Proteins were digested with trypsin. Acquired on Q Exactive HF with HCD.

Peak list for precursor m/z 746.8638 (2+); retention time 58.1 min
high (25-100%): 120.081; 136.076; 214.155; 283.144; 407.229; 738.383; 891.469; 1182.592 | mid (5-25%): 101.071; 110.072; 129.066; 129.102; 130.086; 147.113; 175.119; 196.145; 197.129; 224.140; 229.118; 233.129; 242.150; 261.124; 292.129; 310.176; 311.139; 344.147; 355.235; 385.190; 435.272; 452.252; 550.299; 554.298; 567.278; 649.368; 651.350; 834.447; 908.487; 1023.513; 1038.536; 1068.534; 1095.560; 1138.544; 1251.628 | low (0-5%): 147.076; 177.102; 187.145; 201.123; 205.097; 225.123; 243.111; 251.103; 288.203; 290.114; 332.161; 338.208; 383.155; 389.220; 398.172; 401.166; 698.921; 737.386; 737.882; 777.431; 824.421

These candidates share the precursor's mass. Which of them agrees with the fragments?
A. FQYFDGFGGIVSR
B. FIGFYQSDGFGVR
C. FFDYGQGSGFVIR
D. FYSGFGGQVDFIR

The answer is FYSGFGGQVDFIR, option D. Per candidate, the matched b and y ions number 1 for A, 1 for B, 2 for C and 14 for D.

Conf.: 0.99
Peak identities: 101.071 immonium Q, 120.081 immonium F, 136.076 immonium Y, 175.119 y1, 177.102 internal GF-CO, 205.097 internal GF, 243.111 internal GGQ, 251.103 internal YS, 283.144 a2, 288.203 y2, 292.129 internal SGF, 311.139 b2, 389.220 y6++, 398.172 b3, 435.272 y3, 550.299 y4, 649.368 y5, 777.431 y6, 834.447 y7, 891.469 y8, 1038.536 y9, 1095.560 y10, 1182.592 y11
Apparently also in the isolation window: QLLDDGISPFPYK (2+), giving 147.113 y1, 242.150 b2, 310.176 y2, 355.235 b3, 407.229 y3, 554.298 y4, 651.350 y5, 738.383 y6, 908.487 y8, 1023.513 y9, 1138.544 y10, 1251.628 y11